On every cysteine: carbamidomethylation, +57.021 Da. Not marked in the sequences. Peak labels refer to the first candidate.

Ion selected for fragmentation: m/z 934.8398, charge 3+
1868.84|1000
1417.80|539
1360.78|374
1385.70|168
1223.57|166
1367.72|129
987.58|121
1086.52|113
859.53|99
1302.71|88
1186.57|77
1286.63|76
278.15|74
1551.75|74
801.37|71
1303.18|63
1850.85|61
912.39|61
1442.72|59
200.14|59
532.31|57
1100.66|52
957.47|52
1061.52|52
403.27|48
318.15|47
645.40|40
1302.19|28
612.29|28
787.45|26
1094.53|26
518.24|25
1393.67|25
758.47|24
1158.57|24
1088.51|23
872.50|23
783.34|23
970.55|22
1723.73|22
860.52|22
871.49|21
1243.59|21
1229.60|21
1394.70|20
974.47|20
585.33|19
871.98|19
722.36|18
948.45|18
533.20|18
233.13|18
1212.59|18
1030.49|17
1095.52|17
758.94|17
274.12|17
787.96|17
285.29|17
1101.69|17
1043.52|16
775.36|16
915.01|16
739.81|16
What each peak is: {"403.27": "y4", "532.31": "y5", "645.40": "y6", "758.47": "y7", "859.53": "y8", "987.58": "y9", "1100.66": "y10", "1360.78": "y12", "1417.80": "y13", "758.94": "y14 2+", "787.45": "y15 2+", "871.49": "y17 2+", "915.01": "y18 2+", "1302.19": "y26 2+", "200.14": "b2", "1061.52": "b11", "1158.57": "b12", "1229.60": "b13", "1286.63": "b14", "1385.70": "b15", "1442.72": "b16", "970.55": "y9-NH3", "957.47": "b10-NH3", "1043.52": "b11-H2O", "1212.59": "b13-NH3", "318.15": "int(GPY)"}
Peptide: AKPGLSSFGESPAGVGPYLQTLIEGAKK
Estimated confidence: 99%
Lower-ranked matches: n/a
Modifications: none
Molecular formula: C127H204N32O39
Calculated mass: 2801.4963 Da
Backbone bonds with an ion: 15 of 27
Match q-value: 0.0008
Protein: Uncharacterized protein (NEMVEDRAFT_v1g236715, A7RX67)
Position in protein: 70-97
Taxon: Nematostella vectensis
Precursor neutral mass: 2801.498 Da

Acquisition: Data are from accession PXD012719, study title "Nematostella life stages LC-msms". The sample material stems from Nematostella vectensis. Protease: trypsin. Instrument = Q Exactive. The peak lists were processed by MaxQuant, which moves fragments of known charge to their 1+ m/z.